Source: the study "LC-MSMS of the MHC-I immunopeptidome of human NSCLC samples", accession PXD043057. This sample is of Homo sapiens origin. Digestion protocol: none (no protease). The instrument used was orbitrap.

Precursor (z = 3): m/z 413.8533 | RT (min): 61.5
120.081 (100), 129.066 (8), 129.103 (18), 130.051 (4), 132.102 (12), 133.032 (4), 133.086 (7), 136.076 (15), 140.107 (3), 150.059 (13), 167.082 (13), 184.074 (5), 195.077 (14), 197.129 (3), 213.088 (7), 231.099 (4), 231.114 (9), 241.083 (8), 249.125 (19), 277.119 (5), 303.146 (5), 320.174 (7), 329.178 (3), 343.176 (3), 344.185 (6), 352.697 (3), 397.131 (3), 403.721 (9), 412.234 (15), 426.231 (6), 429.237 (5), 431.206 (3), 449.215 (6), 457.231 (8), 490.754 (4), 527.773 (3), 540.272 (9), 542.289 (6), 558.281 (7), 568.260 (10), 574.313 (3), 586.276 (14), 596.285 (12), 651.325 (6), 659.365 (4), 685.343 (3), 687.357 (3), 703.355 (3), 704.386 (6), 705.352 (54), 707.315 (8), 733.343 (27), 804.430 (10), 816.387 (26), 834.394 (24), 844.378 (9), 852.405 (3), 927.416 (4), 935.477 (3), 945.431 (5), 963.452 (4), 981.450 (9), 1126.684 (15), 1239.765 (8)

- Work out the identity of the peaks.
  y1 150.059, y2 249.125, y4 542.289, y5 705.352, y6 834.394, y7 981.450, y6-H2O 816.387, y7-H2O 963.452, b2-H2O 241.083, a2 231.099, EF internal 277.119, YR internal 320.174, EYR-H2O internal 431.206, EYR internal 449.215, YRH internal 457.231, EYRH internal 586.276, FEYR internal 596.285, imm(F) 120.081, imm(Y) 136.076

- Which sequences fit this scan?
  EEFEYRHVM (99%)